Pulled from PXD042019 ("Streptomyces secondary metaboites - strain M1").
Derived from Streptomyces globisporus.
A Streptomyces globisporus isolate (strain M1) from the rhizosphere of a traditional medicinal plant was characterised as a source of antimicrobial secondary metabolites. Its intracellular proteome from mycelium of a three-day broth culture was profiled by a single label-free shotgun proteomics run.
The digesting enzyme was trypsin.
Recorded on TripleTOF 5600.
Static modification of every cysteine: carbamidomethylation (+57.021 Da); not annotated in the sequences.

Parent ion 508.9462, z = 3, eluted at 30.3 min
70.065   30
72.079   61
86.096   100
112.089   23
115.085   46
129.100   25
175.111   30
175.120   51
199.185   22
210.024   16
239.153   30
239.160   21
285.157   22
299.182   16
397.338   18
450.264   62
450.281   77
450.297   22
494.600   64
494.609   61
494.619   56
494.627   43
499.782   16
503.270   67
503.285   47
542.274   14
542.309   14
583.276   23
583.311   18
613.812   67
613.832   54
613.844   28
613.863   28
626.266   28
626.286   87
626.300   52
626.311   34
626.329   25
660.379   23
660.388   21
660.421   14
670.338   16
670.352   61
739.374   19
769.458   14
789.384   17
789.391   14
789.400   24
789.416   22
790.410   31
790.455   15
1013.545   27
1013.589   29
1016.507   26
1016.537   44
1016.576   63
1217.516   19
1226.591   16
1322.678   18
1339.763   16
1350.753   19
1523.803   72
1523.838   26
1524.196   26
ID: (carb)-VRPDDIVQVRER
Estimated confidence: very weak, 30%
Runners-up: another sequence or form - moderate, 70%
Observed mass: 1523.817 Da
Assigned peaks: y1 175.120; y7^2 450.281; y10^2 613.832; b2 299.182; b5 626.286; b6 739.374; y4-NH3 542.309; y5-NH3 670.352; a1 115.085; p-NH3^3 503.270; imm P 70.065; imm V 72.079; imm L/I 86.096